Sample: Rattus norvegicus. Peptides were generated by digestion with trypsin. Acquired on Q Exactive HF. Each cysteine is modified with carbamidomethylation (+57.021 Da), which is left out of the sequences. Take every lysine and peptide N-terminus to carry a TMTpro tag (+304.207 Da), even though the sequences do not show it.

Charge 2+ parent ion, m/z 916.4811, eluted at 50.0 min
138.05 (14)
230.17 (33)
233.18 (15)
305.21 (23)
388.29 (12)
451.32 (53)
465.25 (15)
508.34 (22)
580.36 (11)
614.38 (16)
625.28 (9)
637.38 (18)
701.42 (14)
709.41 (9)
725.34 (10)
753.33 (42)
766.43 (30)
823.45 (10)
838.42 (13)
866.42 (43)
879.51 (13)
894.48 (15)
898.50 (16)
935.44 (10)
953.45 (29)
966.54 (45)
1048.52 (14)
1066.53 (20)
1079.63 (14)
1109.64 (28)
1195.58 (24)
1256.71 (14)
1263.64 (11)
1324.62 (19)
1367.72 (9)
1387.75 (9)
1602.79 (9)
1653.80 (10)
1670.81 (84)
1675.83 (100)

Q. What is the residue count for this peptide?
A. 10 residues in total.

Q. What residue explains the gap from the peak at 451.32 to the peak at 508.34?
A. Peak-to-peak difference 57.02; matches glycine (G), residue mass 57.02.

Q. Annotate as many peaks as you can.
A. y1 +K (451.32), y2 +G (508.34), y3 +E (637.38), y4 +E (766.43), y5 +I (879.51), y6 +S (966.54), y7 +I (1079.63), y9 +CQ (1367.72), b1 +C (465.25), b2 +C (625.28), b3 +Q (753.33), b4 +I (866.42), b5 +S (953.45), b6 +I (1066.53), b7 +E (1195.58), b8 +E (1324.62), b5-H2O (935.44), b6-H2O (1048.52), a3 (725.34), a4 (838.42), tag ion (305.21)

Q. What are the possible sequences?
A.
* CCQISIEEGK, probability 99%